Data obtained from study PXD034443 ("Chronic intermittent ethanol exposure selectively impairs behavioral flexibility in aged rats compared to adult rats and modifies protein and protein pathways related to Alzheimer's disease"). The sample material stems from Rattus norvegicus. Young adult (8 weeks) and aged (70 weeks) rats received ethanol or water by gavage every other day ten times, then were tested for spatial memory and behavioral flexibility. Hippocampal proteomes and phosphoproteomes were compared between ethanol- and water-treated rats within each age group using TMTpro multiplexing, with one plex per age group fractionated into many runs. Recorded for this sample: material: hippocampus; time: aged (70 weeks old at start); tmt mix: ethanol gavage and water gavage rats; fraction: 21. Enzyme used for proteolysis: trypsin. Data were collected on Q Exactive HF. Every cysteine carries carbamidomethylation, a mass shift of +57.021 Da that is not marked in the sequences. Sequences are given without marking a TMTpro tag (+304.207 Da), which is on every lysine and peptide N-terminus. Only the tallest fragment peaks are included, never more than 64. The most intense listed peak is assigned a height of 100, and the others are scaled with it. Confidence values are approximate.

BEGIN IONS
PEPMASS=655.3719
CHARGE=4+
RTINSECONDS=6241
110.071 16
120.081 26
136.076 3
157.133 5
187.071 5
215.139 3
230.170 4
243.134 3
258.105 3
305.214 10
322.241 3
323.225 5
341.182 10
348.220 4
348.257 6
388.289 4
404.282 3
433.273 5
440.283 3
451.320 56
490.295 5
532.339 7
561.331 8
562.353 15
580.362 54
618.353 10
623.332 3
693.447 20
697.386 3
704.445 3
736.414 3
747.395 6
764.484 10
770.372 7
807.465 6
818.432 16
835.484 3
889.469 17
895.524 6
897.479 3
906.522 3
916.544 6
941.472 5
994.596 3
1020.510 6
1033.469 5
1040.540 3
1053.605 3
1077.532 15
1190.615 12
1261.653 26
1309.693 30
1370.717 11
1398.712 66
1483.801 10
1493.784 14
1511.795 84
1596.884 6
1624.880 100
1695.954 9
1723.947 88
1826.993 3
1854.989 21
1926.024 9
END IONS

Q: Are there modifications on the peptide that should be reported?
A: The answer is no.

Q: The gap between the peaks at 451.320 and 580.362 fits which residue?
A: With a residue mass of 129.043, glutamate (E) matches the gap of 129.042.

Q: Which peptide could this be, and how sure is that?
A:
1. QGAGEAAMGIAHLLVMALEK 0.99

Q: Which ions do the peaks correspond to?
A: 451.320 is y1; 580.362 is y2; 693.447 is y3; 764.484 is y4; 895.524 is y5; 994.596 is y6; 433.273 is b1; 490.295 is b2; 561.331 is b3; 618.353 is b4; 747.395 is b5; 818.432 is b6; 889.469 is b7; 1020.510 is b8; 1077.532 is b9; 1190.615 is b10; 1261.653 is b11; 1398.712 is b12; 1511.795 is b13; 1624.880 is b14; 1723.947 is b15; 1854.989 is b16; 1926.024 is b17; 562.353 is y2-H2O; 1493.784 is b13-H2O; 1370.717 is a12; 1483.801 is a13; 1596.884 is a14; 1695.954 is a15; 1826.993 is a16; 187.071 is internal GE; 215.139 is internal LE-CO; 243.134 is internal LE; 110.071 is imm. H; 305.214 is intact tag

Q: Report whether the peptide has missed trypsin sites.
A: No.